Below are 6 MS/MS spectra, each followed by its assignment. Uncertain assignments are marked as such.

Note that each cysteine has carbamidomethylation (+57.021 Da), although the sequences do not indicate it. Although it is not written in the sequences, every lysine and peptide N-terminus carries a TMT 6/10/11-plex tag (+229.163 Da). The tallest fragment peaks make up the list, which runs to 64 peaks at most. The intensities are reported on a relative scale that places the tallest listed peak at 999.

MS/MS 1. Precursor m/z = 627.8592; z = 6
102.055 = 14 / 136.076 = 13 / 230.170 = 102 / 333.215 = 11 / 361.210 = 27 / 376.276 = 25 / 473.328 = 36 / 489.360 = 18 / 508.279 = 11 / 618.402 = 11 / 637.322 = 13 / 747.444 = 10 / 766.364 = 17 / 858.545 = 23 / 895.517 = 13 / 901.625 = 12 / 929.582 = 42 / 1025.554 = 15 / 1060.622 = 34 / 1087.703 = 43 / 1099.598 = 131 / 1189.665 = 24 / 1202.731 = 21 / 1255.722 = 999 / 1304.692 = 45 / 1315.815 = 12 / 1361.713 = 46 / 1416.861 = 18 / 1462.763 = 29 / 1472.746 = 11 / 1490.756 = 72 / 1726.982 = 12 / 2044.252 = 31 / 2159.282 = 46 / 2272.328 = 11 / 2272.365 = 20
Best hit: AAKEAMEDGEIDGNKVTLDWAKPK
Confidence: very high, 99%
Mods: only the fixed ones | Elemental formula: C153[13C]20H282N35[15N]5O49S | Protein: Nucleolin (NCL, P19338)
Peak annotations:
102.055,immonium E
230.170,whole tag
376.276,y1
473.328,y2
858.545,b4
901.625,y4
929.582,b5
1060.622,b6
1087.703,y5
1189.665,b7
1202.731,y6
1304.692,b8
1315.815,y7
1361.713,b9
1416.861,y8
1462.763,a10
1472.746,b10-H2O
1490.756,b10
2044.252,y12
2159.282,y13
2272.365,y14

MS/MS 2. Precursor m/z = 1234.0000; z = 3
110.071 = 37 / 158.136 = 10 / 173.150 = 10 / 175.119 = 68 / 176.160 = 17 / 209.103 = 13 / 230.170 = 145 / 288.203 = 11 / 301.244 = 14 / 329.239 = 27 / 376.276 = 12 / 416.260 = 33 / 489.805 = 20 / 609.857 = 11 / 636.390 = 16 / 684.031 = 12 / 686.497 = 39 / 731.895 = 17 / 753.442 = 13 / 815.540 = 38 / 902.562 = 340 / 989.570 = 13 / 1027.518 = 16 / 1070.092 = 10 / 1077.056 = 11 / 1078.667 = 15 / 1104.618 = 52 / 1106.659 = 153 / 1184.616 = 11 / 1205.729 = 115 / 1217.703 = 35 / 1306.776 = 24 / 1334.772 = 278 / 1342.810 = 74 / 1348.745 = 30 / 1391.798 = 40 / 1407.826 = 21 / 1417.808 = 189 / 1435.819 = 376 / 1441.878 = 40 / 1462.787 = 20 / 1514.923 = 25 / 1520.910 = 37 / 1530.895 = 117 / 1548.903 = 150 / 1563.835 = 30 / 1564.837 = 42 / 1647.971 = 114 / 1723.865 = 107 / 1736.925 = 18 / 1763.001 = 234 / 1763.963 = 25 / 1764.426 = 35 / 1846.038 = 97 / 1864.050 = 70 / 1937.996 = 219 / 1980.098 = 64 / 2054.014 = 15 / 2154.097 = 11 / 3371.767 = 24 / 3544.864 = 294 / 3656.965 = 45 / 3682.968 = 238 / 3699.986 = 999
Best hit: VKEYQVETIVDTLCTNMLSDKEQLR
Confidence: very high, 99%
Mods: only the fixed ones | Elemental formula: C152[13C]12H274N37[15N]3O51S2 | Protein: Cullin-associated NEDD8-dissociated protein 1 (CAND1, Q86VP6)
Peak annotations:
175.119,y1
230.170,whole tag
288.203,y2
301.244,a1
329.239,b1
416.260,y3
489.805,b4 2+
686.497,b2
731.895,y10 2+
815.540,b3
902.562,y5
1078.667,a5
1104.618,y7
1106.659,b5
1205.729,b6
1217.703,y8
1306.776,a7
1334.772,b7
1348.745,y9
1407.826,a8
1417.808,b8-H2O
1435.819,b8
1462.787,y10
1520.910,a9
1530.895,b9-H2O
1548.903,b9
1563.835,y11
1564.837,y11 13C
1647.971,b10
1723.865,y12
1763.001,b11
1846.038,b12-H2O
1864.050,b12
1937.996,y14
3371.767,y24
3699.986,precursor

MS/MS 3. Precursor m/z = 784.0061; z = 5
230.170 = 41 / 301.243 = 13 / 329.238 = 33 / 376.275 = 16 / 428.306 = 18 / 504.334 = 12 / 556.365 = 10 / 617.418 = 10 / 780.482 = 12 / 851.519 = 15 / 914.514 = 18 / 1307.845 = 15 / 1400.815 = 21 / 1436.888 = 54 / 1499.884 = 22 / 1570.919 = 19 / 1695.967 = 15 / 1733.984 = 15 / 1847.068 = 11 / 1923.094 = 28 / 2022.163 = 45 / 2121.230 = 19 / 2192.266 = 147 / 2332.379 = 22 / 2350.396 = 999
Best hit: QKQEEESLGQVTDQVEVNAQNSVPDEEAK
Confidence: low, 60%
Close rivals: other, low, 40%
Peak annotations:
230.170,whole tag
376.275,y1

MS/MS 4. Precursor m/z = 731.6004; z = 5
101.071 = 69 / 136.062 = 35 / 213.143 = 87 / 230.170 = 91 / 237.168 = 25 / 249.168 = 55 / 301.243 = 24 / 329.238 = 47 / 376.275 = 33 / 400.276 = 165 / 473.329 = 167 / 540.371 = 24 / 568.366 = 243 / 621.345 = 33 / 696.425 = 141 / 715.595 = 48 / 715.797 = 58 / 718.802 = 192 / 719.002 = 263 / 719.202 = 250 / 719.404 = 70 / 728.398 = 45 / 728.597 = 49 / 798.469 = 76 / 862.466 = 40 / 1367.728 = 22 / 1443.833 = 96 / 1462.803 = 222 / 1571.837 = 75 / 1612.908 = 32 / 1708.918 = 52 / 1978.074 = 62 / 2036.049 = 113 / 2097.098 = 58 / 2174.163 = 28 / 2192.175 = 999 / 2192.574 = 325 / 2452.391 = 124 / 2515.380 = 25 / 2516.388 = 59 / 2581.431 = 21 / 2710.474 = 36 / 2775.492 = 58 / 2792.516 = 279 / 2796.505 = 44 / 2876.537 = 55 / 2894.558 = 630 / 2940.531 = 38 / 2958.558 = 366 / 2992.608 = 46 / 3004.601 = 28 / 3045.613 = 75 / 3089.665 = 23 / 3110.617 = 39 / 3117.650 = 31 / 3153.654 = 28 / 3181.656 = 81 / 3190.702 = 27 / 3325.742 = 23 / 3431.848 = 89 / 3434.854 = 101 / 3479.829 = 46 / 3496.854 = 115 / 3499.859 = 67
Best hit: VAPAQPSEEGPGRKDENKVDGM[+15.9949]NAPK
Confidence: high, 90%
Mods: oxidation on M22 | Elemental formula: C145[13C]16H265N39[15N]4O50S | Protein: Eukaryotic translation initiation factor 4B (EIF4B, P23588)
Peak annotations:
101.071,immonium Q
230.170,whole tag
237.168,y2 2+
301.243,a1
329.238,b1
376.275,y1
400.276,b2
473.329,y2
540.371,a4
568.366,b4
696.425,b5
718.802,precursor-CH4SO 5+
719.002,precursor-CH4SO 5+ 13C
719.202,precursor-CH4SO 5+ 13C2
719.404,precursor-CH4SO 5+ 13C3
798.469,y6-CH4SO
862.466,y6
1612.908,y11-CH4SO
1978.074,b15
2452.391,y17-CH4SO
2516.388,y17
2581.431,y18-CH4SO
2710.474,y19-CH4SO
2775.492,b20-NH3
2792.516,b20
2894.558,y21-CH4SO
2940.531,y21-H2O
2958.558,y21
3110.617,b23
3117.650,b24-CH4SO
3153.654,a24
3181.656,b24
3190.702,y24-CH4SO
3325.742,y25

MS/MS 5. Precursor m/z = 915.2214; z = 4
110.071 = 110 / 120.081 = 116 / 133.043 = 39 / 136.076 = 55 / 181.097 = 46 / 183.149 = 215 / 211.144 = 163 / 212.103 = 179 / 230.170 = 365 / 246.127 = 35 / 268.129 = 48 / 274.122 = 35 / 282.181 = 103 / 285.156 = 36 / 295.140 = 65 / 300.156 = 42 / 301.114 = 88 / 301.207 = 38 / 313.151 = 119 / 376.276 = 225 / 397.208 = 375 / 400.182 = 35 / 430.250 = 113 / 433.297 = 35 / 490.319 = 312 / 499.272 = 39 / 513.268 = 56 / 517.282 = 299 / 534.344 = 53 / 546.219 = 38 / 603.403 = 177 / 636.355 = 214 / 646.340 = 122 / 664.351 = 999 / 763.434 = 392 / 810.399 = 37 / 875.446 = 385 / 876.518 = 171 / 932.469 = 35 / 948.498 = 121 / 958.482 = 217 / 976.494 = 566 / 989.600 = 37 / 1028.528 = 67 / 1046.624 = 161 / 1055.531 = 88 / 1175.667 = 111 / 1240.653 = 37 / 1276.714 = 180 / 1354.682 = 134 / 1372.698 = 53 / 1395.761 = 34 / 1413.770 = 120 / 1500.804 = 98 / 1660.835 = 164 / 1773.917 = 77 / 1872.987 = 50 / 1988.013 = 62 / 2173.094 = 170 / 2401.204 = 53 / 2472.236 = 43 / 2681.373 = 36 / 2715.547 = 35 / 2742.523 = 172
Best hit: AESFPNTPLADLGQDVICSHTEGLICLNK
Confidence: very high, 99%
Mods: only the fixed ones | Elemental formula: C153[13C]8H259N39[15N]2O51S2 | Protein: Mucin-5AC (MUC5AC, P98088)
Peak annotations:
110.071,immonium H
120.081,immonium F
133.043,immonium C(cam)
183.149,internal PL-CO
211.144,internal PL
212.103,internal PN
230.170,whole tag
246.127,internal IC-CO
274.122,internal IC
282.181,internal PLA
295.140,internal PNT-H2O
300.156,internal LAD
301.114,internal GQD
301.207,b1
313.151,internal PNT
376.276,y1
397.208,internal PLAD
400.182,internal GQDV
430.250,b2
490.319,y2
499.272,b3-H2O
517.282,b3
603.403,y3
636.355,a4
646.340,b4-H2O
664.351,b4
763.434,y4
875.446,b6
876.518,y5
948.498,a7
958.482,b7-H2O
976.494,b7
989.600,y6
1046.624,y7
1055.531,b8-H2O
1175.667,y8
1240.653,b10-NH3
1276.714,y9
1354.682,b11-H2O
1372.698,b11
1395.761,y10-H2O
1413.770,y10
1500.804,y11
1660.835,y12
1773.917,y13
1872.987,y14
1988.013,y15
2173.094,y17
2401.204,y19
2472.236,y20

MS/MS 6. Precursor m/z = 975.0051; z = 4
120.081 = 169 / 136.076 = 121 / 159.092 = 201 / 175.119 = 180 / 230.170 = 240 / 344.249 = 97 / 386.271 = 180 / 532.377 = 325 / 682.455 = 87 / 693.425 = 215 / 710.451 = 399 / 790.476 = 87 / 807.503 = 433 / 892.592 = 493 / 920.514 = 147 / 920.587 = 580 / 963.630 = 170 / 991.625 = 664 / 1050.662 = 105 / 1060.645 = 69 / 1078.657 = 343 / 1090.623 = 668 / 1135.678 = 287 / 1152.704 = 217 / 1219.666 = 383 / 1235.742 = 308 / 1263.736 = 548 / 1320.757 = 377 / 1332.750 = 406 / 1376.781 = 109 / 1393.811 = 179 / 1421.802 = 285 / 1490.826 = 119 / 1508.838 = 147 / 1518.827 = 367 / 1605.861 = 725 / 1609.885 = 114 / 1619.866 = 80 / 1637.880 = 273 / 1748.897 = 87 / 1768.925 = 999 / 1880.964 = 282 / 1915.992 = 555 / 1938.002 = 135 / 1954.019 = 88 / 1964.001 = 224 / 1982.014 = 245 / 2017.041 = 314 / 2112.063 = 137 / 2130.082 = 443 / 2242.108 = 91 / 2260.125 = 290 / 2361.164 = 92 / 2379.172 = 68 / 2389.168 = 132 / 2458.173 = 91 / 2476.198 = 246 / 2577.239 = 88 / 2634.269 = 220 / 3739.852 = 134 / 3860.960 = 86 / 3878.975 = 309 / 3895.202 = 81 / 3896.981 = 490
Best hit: RPLNPLASGQGTSEENTFYSWLEGLCVEKR
Confidence: very high, 99%
Mods: only the fixed ones | Elemental formula: C166[13C]8H272N44[15N]2O53S | Protein: ERO1-like protein alpha (ERO1A, Q96HE7)
Peak annotations:
120.081,immonium F
136.076,immonium Y
159.092,immonium W
175.119,y1
230.170,whole tag
386.271,b1
532.377,y2
682.455,a4
693.425,b4-NH3
710.451,b4
790.476,b5-NH3
807.503,b5
892.592,a6
920.514,y5
920.587,b6
963.630,a7
991.625,b7
1050.662,a8
1060.645,b8-H2O
1078.657,b8
1090.623,y7
1135.678,b9
1219.666,y8
1235.742,a10
1263.736,b10
1320.757,b11
1332.750,y9
1393.811,a12
1421.802,b12
1490.826,b13-H2O
1508.838,b13
1518.827,y10
1605.861,y11
1609.885,a14
1619.866,b14-H2O
1637.880,b14
1748.897,b15-H2O
1768.925,y12
1880.964,b16
1915.992,y13
1954.019,a17
1964.001,b17-H2O
1982.014,b17
2017.041,y14
2112.063,b18-NH3
2242.108,y16-H2O
2260.125,y16
2361.164,b20-H2O
2379.172,b20
2389.168,y17
2458.173,y18-H2O
2476.198,y18
2577.239,y19
2634.269,y20
3896.981,precursor

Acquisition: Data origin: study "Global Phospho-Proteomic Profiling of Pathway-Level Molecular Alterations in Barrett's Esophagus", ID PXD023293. The sample analysed here came from Homo sapiens. Protein cleavage by trypsin. The data come from Q Exactive HF-X. Processing: isotope clusters collapsed and converted to charge 1; other peaks left as measured.